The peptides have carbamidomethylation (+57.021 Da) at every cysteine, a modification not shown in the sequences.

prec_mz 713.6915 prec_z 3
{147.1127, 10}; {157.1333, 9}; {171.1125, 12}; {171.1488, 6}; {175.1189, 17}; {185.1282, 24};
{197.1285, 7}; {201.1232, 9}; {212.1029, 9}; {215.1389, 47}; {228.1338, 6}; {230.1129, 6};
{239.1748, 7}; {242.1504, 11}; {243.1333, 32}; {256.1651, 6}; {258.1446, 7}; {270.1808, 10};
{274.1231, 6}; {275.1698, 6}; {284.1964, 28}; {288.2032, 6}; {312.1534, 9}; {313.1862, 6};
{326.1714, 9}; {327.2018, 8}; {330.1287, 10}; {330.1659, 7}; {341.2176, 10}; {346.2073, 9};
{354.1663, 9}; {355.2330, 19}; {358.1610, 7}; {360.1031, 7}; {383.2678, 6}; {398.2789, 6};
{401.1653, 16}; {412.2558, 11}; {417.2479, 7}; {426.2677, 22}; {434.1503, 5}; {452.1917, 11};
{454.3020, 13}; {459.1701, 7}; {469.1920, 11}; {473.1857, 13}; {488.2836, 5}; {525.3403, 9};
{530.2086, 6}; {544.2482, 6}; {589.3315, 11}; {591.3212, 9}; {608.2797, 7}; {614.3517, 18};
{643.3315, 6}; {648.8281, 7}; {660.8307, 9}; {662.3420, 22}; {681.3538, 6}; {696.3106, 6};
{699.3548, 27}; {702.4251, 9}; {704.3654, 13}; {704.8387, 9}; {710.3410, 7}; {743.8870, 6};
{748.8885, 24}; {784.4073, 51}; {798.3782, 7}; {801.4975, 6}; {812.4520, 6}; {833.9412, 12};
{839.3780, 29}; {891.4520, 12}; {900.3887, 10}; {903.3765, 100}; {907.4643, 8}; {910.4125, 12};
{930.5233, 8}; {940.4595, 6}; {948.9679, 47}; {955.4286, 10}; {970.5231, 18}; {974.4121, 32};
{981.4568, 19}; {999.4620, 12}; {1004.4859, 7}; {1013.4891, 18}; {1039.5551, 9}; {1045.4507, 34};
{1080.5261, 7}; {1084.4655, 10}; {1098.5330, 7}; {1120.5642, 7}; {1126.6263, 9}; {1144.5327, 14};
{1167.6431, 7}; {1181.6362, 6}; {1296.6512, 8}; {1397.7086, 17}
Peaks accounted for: y1 = 147.1127, y2 = 275.1698, y3 = 346.2073, y4 = 417.2479, y5 = 488.2836, y6 = 589.3315, y7 = 702.4251, y9 = 930.5233, y12 = 1181.6362, y12^2 = 591.3212, y13 = 1296.6512, y13^2 = 648.8281, y14 = 1397.7086, y14^2 = 699.3548, y15^2 = 748.8885, y16^2 = 784.4073, y17^2 = 833.9412, y18^2 = 891.4520, y19^2 = 948.9679, y20^2 = 1013.4891, b2 = 243.1333, b3 = 358.1610, b4 = 473.1857, y2-NH3 = 258.1446, y19-NH3^2 = 940.4595, y20-H2O^2 = 1004.4859, a2 = 215.1389, a3 = 330.1659, internal VAV = 270.1808, internal DDV = 330.1287, internal EDD = 360.1031, internal DDVA = 401.1653, internal EDDV = 459.1701
Interpretation: IEDDVAVTN(+0.98)GGHEVLTAAAQK [99%]
Elemental formula: C90H147N25O35 | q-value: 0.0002 | Residues the ladder does not order: G10-H12, E13-V14

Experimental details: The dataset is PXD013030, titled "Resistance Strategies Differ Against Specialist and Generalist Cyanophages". Experimental condition: organism: Synechococcus; treatment: uninfected. enzyme=trypsin. The measurements used Q Exactive as the mass spectrometer and HCD for fragmentation.